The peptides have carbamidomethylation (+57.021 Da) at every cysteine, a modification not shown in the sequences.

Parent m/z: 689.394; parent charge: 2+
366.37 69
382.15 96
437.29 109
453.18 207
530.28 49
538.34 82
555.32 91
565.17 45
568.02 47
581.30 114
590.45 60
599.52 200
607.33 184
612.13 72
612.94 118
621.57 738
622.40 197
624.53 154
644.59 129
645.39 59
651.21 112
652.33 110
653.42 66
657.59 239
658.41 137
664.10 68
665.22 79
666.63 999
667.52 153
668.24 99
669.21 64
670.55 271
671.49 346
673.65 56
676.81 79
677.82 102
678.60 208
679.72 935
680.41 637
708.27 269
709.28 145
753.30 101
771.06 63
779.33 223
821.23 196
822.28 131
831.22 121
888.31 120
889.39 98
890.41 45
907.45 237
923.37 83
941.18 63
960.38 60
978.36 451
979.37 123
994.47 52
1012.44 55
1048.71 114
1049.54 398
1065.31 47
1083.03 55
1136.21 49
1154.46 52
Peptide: GTGIAAQTAGIAAAAK(+6.02) (secure, 99%)
Mods: a heavy SILAC label on K16 | Theoretical neutral mass: 1376.7719 Da | Cleavages seen: 9 of 15 | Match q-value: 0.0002 | Protein's organism: Mus musculus | Order taken from the database: G1-I4, G10-I11, A15-K16
Identified fragments: 366.37: y4; 382.15: b5-H2O; 437.29: y5; 453.18: b6-H2O; 581.30: b7-H2O; 607.33: y7; 678.60: y8; 680.41: p-H2O(2+); 753.30: b9-H2O; 779.33: y9; 907.45: y10; 923.37: b11-H2O; 960.38: y11-H2O; 978.36: y11; 979.37: y11 M+1; 994.47: b12-H2O; 1012.44: b12; 1049.54: y12; 1154.46: b14

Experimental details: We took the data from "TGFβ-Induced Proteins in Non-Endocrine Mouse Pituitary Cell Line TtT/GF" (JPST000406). Sample origin: Mus musculus. Recorded for this sample: strain: TtT/GF; material: cultured cells; silac mix: vehicle (light) and TGFβ (heavy); fraction: fraction 23. Proteins were cut into peptides with trypsin. Note that the instrument was LTQ Orbitrap. The fragment scans are low resolution (about ±0.5 m/z).